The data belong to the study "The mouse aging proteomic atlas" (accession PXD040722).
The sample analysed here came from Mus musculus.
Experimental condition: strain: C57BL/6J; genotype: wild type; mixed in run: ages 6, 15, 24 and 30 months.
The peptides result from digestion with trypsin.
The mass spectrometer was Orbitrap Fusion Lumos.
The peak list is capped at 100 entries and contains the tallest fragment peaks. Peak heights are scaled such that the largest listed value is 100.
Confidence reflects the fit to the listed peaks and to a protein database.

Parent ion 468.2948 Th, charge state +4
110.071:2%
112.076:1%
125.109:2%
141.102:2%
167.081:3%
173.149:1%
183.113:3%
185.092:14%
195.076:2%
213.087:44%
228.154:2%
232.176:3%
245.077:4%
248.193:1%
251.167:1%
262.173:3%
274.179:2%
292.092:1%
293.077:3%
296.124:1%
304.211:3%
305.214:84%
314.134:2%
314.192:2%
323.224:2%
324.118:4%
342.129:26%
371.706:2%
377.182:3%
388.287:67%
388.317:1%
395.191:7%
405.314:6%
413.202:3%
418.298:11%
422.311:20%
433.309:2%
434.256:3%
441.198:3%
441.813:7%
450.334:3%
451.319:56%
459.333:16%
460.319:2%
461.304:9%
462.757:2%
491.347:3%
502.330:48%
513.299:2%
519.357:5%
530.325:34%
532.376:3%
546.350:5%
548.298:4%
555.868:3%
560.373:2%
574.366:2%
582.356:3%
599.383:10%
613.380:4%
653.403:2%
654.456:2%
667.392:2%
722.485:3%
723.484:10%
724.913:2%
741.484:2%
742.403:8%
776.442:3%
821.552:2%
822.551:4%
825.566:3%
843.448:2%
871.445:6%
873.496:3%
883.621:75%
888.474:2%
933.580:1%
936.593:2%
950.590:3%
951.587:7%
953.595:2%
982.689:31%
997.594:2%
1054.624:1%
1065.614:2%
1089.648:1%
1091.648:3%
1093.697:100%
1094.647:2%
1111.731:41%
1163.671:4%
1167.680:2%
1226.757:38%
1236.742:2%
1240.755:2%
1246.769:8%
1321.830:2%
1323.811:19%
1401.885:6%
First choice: [+304.2071]-KNPDEVK[+304.2071]K[+304.2071], probability 0.85
Intensity explained: 46%
Cleavages seen: 7 of 7
Protein's organism: Mus musculus
Observed mass: 1869.150 Da
Fragment assignments:
* 451.319 = y1 +K[+304.2071]
* 883.621 = y2 +K[+304.2071]
* 982.689 = y3 +V
* 1111.731 = y4 +E
* 1226.757 = y5 +D
* 1323.811 = y6 +P
* 433.309 = b1 +[+304.2071]-K
* 274.179 = b2^2 +N
* 888.474 = b5 +PDE
* 653.403 = y6-H2O^2
* 530.325 = b2-NH3
* 314.192 = b3-NH3^2
* 742.403 = b4-NH3
* 371.706 = b4-NH3^2
* 871.445 = b5-NH3
* 405.314 = a1
* 519.357 = a2
* 324.118 = internal PDE-H2O
* 342.129 = internal PDE
* 441.198 = internal PDEV
* 776.442 = internal DEVK[+304.2071]
* 873.496 = internal PDEVK[+304.2071]
* 305.214 = cleaved tag